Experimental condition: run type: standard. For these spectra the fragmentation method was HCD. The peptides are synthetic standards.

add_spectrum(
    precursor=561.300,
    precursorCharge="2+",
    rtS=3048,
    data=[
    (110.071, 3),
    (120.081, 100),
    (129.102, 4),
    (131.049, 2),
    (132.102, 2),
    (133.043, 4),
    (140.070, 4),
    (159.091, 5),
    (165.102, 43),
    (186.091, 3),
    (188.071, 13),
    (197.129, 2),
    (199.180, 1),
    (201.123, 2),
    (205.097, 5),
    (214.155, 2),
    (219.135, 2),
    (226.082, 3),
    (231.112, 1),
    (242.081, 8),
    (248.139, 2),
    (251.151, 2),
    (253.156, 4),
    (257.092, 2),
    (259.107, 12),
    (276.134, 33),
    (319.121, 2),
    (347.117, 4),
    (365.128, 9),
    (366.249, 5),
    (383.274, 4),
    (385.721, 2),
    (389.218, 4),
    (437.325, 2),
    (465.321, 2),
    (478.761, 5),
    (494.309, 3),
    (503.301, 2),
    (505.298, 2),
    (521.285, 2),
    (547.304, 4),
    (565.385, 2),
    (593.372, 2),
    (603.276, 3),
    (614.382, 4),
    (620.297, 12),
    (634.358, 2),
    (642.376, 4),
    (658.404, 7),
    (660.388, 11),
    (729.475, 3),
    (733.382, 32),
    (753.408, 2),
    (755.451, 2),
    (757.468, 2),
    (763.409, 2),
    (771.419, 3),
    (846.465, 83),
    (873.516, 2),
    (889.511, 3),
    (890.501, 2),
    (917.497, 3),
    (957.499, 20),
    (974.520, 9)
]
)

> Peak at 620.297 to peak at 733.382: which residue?
That is a gap of 113.085, so it matches leucine or isoleucine (L/I) (residue mass 113.084).

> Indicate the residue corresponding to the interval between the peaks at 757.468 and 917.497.
The gap amounts to 160.029; the matching residue is cysteine (C) with carbamidomethylation at residue mass 160.031.

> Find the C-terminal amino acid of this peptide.
Tryptophan, symbol W.

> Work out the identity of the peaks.
205.097 -> y1 +W; 365.128 -> y2 +C[Carbamidomethyl]; 620.297 -> y4 +RV; 733.382 -> y5 +L; 846.465 -> y6 +L; 974.520 -> y7 +Q; 276.134 -> b2 +FQ; 389.218 -> b3 +L; 658.404 -> b5 +LR; 757.468 -> b6 +V; 917.497 -> b7 +C[Carbamidomethyl]; 347.117 -> y2-H2O; 603.276 -> y4-NH3; 957.499 -> y7-NH3; 259.107 -> b2-NH3; 248.139 -> a2; 729.475 -> a6; 889.511 -> a7; 383.274 -> int. LLR; 120.081 -> immonium F; 133.043 -> immonium C(cam); 159.091 -> immonium W

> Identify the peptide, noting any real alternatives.
- FQLLRVC[Carbamidomethyl]W (99%)